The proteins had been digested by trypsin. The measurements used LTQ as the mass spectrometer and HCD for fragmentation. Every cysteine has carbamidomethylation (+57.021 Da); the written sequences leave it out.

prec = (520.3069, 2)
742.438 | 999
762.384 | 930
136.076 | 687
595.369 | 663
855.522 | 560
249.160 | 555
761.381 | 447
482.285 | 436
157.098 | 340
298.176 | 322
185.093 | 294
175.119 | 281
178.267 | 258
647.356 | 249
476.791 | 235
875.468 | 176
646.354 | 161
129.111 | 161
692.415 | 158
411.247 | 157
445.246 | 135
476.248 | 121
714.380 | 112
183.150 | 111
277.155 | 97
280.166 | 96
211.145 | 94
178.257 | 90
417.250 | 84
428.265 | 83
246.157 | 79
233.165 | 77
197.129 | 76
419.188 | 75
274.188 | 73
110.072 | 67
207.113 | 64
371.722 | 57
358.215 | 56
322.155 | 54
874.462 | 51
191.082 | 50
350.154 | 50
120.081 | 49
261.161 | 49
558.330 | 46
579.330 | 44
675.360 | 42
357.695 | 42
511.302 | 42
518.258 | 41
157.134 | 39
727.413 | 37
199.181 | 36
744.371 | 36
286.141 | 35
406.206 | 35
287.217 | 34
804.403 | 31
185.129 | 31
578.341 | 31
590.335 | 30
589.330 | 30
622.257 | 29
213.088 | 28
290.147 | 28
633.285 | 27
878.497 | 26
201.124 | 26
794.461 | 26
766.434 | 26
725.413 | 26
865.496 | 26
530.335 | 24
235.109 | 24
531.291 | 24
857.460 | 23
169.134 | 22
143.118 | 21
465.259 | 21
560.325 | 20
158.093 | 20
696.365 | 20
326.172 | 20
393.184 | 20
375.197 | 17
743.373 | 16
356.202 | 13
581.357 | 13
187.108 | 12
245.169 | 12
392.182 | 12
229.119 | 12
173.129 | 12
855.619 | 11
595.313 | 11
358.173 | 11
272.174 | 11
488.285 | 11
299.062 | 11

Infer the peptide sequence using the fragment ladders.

Precursor m/z 520.3069, charge 2+, neutral mass 1038.599 Da.

y ladder (C-terminus first), start = water + proton (19.018):
y1 175.119: +156.101 = R
y2 274.188: +99.069 = V
y3 411.247: +137.059 = H
y4 482.285: +71.038 = A
y5 595.369: +113.084 = L/I
y6 742.438: +147.069 = F
y7 855.522: +113.084 = L/I
From the last y ion up to MH+: 184.08 = possibly P + S (order not shown)

b ladder as read from the N-terminus, with a proton (1.007) as the base:
b2 185.093: +184.086 = possibly P + S (order not shown)
b3 298.176: +113.083 = L/I
b4 445.246: +147.070 = F
b5 558.330: +113.084 = L/I
b7 766.434: +208.104 = possibly A + H (order not shown)
b8 865.496: +99.062 = V
Last b -> MH+ - H2O (whole peptide): 156.10 = R

Combined: {184.086}LFLAHVR. These steps give only the mass of each gap. Each L may be isoleucine.

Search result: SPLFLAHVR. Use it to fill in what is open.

Gap 184.086 -> SP (184.085)
Whole peptide: calculated 1038.597 Da, measured 1038.599.

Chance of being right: 99%
Annotation:
- y1 +R, 175.12
- y2 +V, 274.19
- y3 +H, 411.25
- y4 +A, 482.29
- y5 +L, 595.37
- y6 +F, 742.44
- y6++, 371.72
- y7 +L, 855.52
- y7++, 428.27
- y8++ +P, 476.79
- b2 +SP, 185.09
- b3 +L, 298.18
- b4 +F, 445.25
- b5 +L, 558.33
- b7 +AH, 766.43
- b8 +V, 865.50
- y1-NH3, 158.09
- y4-NH3, 465.26
- y5-NH3, 578.34
- y6-NH3, 725.41
- b3-H2O, 280.17
- a2, 157.10
- a4, 417.25
- a5, 530.34
- parent-H2O++, 511.30
- LA-CO internal, 157.13
- PL-CO internal, 183.15
- LA internal, 185.13
- PL internal, 211.15
- LF-CO internal, 233.17
- LF internal, 261.16
- PLF internal, 358.22
- H immonium, 110.07
- F immonium, 120.08